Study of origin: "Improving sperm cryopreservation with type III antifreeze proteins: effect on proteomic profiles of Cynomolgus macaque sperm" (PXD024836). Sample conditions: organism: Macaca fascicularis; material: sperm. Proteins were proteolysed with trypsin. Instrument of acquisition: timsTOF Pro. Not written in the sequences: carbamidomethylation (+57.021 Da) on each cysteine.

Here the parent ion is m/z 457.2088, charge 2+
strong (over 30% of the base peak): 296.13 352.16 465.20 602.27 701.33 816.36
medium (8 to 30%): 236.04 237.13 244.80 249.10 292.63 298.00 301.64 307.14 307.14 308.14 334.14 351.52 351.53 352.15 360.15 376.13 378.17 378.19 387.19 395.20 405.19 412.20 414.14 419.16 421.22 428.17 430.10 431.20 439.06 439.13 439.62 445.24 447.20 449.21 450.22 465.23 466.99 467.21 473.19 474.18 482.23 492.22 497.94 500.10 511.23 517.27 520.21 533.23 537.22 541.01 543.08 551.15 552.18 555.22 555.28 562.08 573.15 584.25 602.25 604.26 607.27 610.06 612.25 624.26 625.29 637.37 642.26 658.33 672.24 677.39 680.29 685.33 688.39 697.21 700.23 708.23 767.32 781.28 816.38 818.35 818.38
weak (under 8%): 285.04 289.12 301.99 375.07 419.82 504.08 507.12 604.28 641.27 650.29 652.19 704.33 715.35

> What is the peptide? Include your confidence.
PDVHSACK [almost certain]

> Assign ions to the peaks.
292.63 (y5-H2O++), 296.13 (internal-HSA), 301.64 (y5++), 307.14 (y2), 352.16 (internal-DVH), 378.17 (y3), 395.20 (internal-VHSA), 421.22 (a4), 431.20 (b4-H2O), 447.20 (y4-H2O), 449.21 (b4), 465.20 (y4), 584.25 (y5-H2O), 602.27 (y5), 607.27 (b6), 701.33 (y6), 767.32 (b7), 816.36 (y7)

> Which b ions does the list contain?
b4, b6 and b7.